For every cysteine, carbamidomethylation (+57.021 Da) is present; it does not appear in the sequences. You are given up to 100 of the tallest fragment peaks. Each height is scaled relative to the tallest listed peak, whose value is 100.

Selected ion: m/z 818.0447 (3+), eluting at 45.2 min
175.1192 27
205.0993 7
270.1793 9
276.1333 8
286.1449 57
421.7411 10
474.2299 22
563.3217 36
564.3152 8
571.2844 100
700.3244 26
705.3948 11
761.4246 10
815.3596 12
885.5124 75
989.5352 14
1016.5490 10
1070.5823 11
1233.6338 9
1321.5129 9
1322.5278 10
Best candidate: AAPPPSALPTVEFDDEDEPPSDR, 90%
Modified residues: none; Theoretical neutral mass: 2451.1078 Da; Bonds covered: 7 of 22; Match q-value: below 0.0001; Taxon: Caulobacter vibrioides; Precursor neutral mass: 2451.112 Da; Order taken from the database: A1-L8, P9-E12, F13-E16, P20-D22
Peak annotations:
- y5, 571.2844
- y5++, 286.1449
- int PPPSAL, 563.3217
- y1, 175.1192
- y6, 700.3244
- y4, 474.2299
- y7, 815.3596
- b8, 705.3948
- y11 13C, 1322.5278
- y11, 1321.5129

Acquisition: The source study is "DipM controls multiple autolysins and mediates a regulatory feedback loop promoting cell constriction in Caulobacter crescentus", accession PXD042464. The sample originates from Caulobacter vibrioides. Conditions of this sample: strain: NA1000 derivative; material: cells; extract: anti-FLAG co-immunoprecipitation after formaldehyde crosslinking. Digest: trypsin. Spectra were acquired by HCD fragmentation; the instrument was Q Exactive Plus.